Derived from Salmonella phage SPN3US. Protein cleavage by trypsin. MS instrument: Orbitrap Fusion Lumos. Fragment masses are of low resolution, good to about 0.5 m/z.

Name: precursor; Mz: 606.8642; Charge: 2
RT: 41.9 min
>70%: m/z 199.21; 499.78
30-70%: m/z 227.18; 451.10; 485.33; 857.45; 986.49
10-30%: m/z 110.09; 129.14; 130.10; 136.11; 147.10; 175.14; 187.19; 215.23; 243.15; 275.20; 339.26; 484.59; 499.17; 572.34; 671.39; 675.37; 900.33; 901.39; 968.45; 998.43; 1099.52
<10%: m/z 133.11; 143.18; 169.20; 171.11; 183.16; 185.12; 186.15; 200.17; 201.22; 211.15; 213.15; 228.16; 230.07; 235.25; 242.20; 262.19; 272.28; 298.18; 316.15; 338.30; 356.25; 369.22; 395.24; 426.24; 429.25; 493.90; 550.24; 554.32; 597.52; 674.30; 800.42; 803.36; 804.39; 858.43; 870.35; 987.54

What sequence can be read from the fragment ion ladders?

A precursor at m/z 606.8642 with charge 2+ means a neutral mass of 1211.714 Da.

From a start of water plus a proton (19.018), the y ions read from the C-terminal end:
y1 147.10: +128.08 = K/Q
y2 275.20: +128.10 = K/Q
y4 485.33: +210.13 = a gap (could be L/I + P, in either order)
y5 572.34: +87.01 = S
y6 671.39: +99.05 = V
y7 800.42: +129.03 = E
y8 857.45: +57.03 = G
y9 986.49: +129.04 = E
y10 1099.52: +113.03 = L/I
Between the last y ion and the whole peptide (MH+): 113.20 = L/I

b series from the N-terminal end, starting value H+ (1.007):
b2 227.18: +226.17 = a gap (could be E + P, or L/I + L/I, in either order)
b3 356.25: +129.07 = E

These steps get as far as LLEGEVS<210.13>(K/Q)(K/Q), leaving the gaps open. Mass does not tell L from I, so L stands for either.

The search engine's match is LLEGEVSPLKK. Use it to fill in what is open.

- PL: calculated 210.137, observed 210.13
Its calculated mass is 1211.713 Da, and the precursor gives 1211.714.

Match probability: 0.99
Annotation:
147.10	y1
275.20	y2
485.33	y4
572.34	y5
671.39	y6
800.42	y7
857.45	y8
429.25	y8 2+
986.49	y9
493.90	y9 2+
1099.52	y10
550.24	y10 2+
227.18	b2
356.25	b3
129.14	y1-H2O
554.32	y5-H2O
968.45	y9-H2O
338.30	b3-H2O
395.24	b4-H2O
199.21	a2
858.43	y8 iso1
987.54	y9 iso1